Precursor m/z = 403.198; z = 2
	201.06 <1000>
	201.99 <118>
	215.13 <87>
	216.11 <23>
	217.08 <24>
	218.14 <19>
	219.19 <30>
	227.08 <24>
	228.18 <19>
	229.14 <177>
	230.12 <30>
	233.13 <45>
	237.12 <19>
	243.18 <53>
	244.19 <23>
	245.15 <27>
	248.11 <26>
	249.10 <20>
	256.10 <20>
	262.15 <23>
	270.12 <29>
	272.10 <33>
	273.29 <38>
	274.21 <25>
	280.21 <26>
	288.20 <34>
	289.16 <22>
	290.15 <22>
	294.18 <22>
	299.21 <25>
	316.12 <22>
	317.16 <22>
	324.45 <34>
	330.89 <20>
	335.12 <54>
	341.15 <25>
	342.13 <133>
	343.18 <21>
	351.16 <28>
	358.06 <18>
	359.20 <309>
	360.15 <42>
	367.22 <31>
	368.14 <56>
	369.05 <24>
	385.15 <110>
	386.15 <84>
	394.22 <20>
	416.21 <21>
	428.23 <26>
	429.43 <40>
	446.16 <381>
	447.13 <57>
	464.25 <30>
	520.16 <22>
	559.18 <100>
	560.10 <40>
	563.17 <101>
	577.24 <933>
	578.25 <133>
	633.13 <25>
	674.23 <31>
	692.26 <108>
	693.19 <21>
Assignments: 201.06 [a2], 229.14 [b2], 245.15 [y2-NH3], 262.15 [y2], 341.15 [y3-H2O], 342.13 [b3-H2O or y3-NH3], 359.20 [y3], 428.23 [y4-H2O], 446.16 [y4], 559.18 [y5-H2O], 560.10 [y5-H2O 13C], 577.24 [y5], 578.25 [y5 13C]
Peptide call: DIMSPSR (prob. 95%)
Chemical formula: C32H56N10O12S
Protein: Putative signal peptide peptidase SppA (sppA, O34525)
Protein positions: 200-206
Residues the ladder does not order: D1-I2, S6-R7

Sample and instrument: Organism of origin: Bacillus subtilis subsp. subtilis NCIB 3610 = ATCC 6051 = DSM 10. Sample details: strain: NCIB 3610; material: pellicle biofilm cells; time: 28 h. The enzyme used for digestion was trypsin. Fragmentation was carried out by HCD. Fragment m/z values are accurate only to about 0.5.